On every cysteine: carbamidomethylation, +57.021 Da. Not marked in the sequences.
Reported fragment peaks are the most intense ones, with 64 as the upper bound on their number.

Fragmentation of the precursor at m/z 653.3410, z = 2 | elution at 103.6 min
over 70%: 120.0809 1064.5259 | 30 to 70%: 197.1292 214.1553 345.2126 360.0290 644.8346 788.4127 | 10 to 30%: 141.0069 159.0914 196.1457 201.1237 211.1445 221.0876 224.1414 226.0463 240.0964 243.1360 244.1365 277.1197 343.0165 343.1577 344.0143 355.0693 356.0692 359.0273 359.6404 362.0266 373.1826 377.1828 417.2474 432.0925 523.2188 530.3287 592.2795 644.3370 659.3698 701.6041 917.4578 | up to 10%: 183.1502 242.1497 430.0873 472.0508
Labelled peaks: 120.0809 is imm. F | 214.1553 is a2+ | 224.1414 is b2-H2O+ | 242.1497 is b2+ | 243.1360 is y2-H2O+ | 277.1197 is int(FE) | 417.2474 is y3+ | 530.3287 is y4+ | 644.3370 is parent-H2O++ | 644.8346 is parent-H2O++ isotope | 659.3698 is y5+ | 788.4127 is y6+ | 917.4578 is y7+ | 1064.5259 is y8+
Possible sequences:
1. QIFEEEIREL	near certain, 99%
Modified residues: none
Elemental formula: C58H92N14O20
Error: +4.8 ppm
Explained intensity: 51%
Bond coverage: 6 of 9
Protein: Keratin, type II cytoskeletal 8 (krt8, Q6NWF6)
Residues: 250-259
Neutral mass: 1304.667 Da
Peptide ends: one end was not made by the enzyme
Residues the ladder does not order: Q1-I2, R8-L10

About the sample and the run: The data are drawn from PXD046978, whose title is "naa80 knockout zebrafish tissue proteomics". Taxonomy: Danio rerio. Tissue lysis in NP-40 buffer, reduction/alkylation, protein aggregation capture on magnetic beads, trypsin/LysC digestion, C18 desalting; nanoLC 50 cm C18, 195 min gradient, Orbitrap Exploris 480 DDA Top15 HCD. Sample details: material: gut; genotype: wild type. Proteolysis: trypsin. Acquired on Orbitrap Exploris 480 with HCD.